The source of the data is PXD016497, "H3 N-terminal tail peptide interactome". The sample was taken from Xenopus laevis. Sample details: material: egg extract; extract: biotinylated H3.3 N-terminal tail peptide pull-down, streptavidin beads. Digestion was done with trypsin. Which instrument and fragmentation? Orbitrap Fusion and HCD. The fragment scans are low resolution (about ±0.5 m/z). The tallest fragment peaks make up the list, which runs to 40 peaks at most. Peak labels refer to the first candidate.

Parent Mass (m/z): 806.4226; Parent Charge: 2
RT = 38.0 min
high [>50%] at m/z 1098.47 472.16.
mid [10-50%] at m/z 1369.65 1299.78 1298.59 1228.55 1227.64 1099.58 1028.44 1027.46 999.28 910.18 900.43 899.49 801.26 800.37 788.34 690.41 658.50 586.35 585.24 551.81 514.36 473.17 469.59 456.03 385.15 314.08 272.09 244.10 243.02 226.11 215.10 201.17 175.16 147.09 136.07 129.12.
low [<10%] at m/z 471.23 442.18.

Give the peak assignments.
[(472.16, "y4"), (1098.47, "y10"), (899.49, "y8"), (800.37, "y7"), (1027.46, "y9"), (314.08, "b3"), (243.02, "b2"), (1028.44, "y9 isotope"), (215.10, "a2"), (1298.59, "y12"), (385.15, "b4"), (1099.58, "y10 isotope"), (585.24, "b6 or y5"), (801.26, "y7 isotope"), (900.43, "y8 isotope"), (473.17, "y4 isotope"), (1369.65, "y13"), (514.36, "y9++ or b5"), (1227.64, "y11"), (1299.78, "y12 isotope"), (175.16, "y1")]

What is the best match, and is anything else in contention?
LEAAEAQVNTLPAER (secure, 99%)

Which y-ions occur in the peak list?
y1, y4, y7, y8, y9, y10, y11, y12 and y13.

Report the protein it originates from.
Glycylpeptide N-tetradecanoyltransferase (LOC108702554, A0A8J1LZC4), residues 62 to 76 (shared; other genes: 1).